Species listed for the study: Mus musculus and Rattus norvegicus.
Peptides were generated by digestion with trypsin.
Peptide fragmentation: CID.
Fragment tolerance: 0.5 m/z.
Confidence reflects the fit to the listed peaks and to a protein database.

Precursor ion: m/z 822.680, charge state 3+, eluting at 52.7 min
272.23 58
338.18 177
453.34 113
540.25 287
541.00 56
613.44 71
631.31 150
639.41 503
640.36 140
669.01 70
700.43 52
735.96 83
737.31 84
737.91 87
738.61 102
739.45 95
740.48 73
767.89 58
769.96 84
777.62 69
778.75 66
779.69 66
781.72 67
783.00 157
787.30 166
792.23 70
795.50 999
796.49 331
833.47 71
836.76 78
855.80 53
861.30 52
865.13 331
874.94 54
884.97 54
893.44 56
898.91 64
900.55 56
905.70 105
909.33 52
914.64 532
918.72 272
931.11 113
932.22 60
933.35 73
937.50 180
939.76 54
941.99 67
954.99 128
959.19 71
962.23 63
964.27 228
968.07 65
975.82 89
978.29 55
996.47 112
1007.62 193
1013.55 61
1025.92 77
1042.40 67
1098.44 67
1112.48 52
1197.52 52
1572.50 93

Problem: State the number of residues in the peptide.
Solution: Its length is 22 residues.

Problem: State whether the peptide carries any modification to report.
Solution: Reportable modification: yes; carbamidomethylation on C11.

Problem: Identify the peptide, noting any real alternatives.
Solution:
1) ISDSEVSDYDC(cam)EDGVGVVSDYR	very high

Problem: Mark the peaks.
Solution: 338.18 [y2], 453.34 [y3], 540.25 [y4], 613.44 [b6-H2O], 631.31 [b6], 639.41 [y5], 640.36 [y5 13C], 700.43 [b7-H2O], 735.96 [y13²⁺], 738.61 [y6], 795.50 [y7], 796.49 [y7 13C], 833.47 [b8], 865.13 [b16²⁺], 874.94 [y15²⁺], 905.70 [b17-H2O²⁺], 914.64 [b17²⁺], 918.72 [y16²⁺], 954.99 [b18-H2O²⁺], 964.27 [b18²⁺], 968.07 [y17²⁺], 996.47 [b9], 1007.62 [b19²⁺], 1572.50 [b14]

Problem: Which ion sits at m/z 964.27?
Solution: The ion b18²⁺ accounts for m/z 964.27: the first 18 residues (ISDSEVSDYDCEDGVGVV), charge 2+.

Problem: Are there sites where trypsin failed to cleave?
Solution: It has none.

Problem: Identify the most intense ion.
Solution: m/z 795.50 is due to y7, that is, the last 7 residues (GVVSDYR), charge 1+.

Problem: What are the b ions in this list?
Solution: b6, b8, b9, b14, b16, b17, b18 and b19.